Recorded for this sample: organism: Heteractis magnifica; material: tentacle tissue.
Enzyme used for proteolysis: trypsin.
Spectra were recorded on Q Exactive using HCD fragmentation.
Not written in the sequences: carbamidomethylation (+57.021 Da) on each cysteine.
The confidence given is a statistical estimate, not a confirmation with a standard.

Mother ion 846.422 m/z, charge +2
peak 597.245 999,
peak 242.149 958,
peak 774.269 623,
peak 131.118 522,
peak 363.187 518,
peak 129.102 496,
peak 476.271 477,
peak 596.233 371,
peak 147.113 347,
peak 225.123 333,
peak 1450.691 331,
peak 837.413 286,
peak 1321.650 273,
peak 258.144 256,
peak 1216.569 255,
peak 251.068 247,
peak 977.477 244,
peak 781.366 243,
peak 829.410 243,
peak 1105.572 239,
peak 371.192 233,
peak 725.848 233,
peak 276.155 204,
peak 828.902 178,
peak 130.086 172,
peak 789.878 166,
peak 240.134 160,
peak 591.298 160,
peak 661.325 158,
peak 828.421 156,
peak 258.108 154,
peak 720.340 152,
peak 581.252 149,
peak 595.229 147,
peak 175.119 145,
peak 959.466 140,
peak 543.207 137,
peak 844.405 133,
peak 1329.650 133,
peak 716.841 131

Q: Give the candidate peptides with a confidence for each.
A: LQESEKEKEDLSEK
Assignment confidence: very high
Runners-up: none close

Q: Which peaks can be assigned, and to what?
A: 147.113 = y1+, 276.155 = y2+, 363.187 = y3+, 476.271 = y4+, 591.298 = y5+, 720.340 = y6+, 977.477 = y8+, 1105.572 = y9+, 1321.650 = y11+, 661.325 = y11++, 1450.691 = y12+, 725.848 = y12++, 789.878 = y13++, 242.149 = b2+, 371.192 = b3+, 844.405 = b7+, 1216.569 = b10+, 1329.650 = b11+, 129.102 = y1-H2O+, 130.086 = y1-NH3+, 258.144 = y2-H2O+, 959.466 = y8-H2O+, 716.841 = y12-H2O++, 781.366 = y13-NH3++, 225.123 = b2-NH3+, 837.413 = prec-H2O++, 258.108 = int. QE

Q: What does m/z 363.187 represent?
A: The peak at m/z 363.187 comes from y3+, that is, the last 3 residues (SEK), charge 1+.